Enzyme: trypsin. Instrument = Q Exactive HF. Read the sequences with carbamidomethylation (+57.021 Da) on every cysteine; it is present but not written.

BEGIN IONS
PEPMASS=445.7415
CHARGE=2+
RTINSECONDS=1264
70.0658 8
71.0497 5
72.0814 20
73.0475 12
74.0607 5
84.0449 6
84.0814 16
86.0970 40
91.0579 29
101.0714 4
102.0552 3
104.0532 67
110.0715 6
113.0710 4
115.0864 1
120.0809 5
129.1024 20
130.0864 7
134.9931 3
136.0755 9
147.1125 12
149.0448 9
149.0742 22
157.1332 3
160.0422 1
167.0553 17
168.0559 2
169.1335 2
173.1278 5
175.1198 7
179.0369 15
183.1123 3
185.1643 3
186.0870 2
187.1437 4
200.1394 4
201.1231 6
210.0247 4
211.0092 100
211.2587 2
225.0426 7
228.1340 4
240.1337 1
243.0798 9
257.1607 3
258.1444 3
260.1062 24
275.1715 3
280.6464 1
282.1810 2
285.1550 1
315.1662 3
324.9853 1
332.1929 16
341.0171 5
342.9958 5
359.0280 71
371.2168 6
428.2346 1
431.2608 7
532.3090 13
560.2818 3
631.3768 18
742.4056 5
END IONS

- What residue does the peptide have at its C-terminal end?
  Lysine, i.e. K.

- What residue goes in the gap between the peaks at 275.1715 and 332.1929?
  Gap: 57.0214 | Match: glycine (G) | Residue mass: 57.0215

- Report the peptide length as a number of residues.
  Number of residues: 8.

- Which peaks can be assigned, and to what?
  y1+ +K 147.1125
y2+ +Q 275.1715
y3+ +G 332.1929
y4+ +V 431.2608
y5+ +T 532.3090
y6+ +V 631.3768
b2+ +MQ 260.1062
y1-H2O+ 129.1024
y1-NH3+ 130.0864
y2-H2O+ 257.1607
y2-NH3+ 258.1444
y3-NH3+ 315.1662
y7-NH3+ 742.4056
y7-H2O++ 371.2168
b2-NH3+ 243.0798
VGQ internal 285.1550
imm(V) 72.0814
imm(T) 74.0607
imm(Q-NH3) 84.0449
imm(K-NH3) 84.0814
imm(Q) 101.0714
imm(M) 104.0532

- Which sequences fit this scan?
  MQVTVGQK
Probability: 99%